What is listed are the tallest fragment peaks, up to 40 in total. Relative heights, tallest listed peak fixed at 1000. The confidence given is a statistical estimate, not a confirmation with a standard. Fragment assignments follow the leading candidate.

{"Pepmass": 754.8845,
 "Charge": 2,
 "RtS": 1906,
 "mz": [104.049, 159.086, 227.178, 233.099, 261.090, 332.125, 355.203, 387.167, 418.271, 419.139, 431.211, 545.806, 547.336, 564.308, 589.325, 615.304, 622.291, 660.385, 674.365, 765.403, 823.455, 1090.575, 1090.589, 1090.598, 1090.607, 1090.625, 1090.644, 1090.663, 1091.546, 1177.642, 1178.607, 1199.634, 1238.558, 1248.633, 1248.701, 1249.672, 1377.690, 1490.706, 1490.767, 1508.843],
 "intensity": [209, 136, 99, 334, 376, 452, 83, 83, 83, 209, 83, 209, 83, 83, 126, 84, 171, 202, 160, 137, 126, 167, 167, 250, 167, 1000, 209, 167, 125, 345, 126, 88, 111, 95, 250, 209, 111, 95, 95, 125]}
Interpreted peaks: y4+ at 418.27, y6+ at 660.39, y7+ at 823.46, y10+ at 1090.61, y10++ at 545.81, y11+ at 1177.64, y11++ at 589.33, y12+ at 1248.70, b2+ at 261.09, b3+ at 332.13, a2+ at 233.10
Candidate peptides:
- MEASPGLYLEALSK [probable, 90%]
Modifications: none | Elemental formula: C67H109N15O22S | Error: -3.2 ppm | Share of listed intensity explained: 36% | Measured neutral mass: 1507.754 Da

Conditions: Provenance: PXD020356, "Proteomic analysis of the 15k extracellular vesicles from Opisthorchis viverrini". Origin (species): Opisthorchis viverrini. Recorded for this sample: material: extracellular vesicles pelleting at 15,000 g (microvesicles); extract: EV cargo (luminal) proteins. Digest: trypsin. MS/MS acquired on TripleTOF 6600.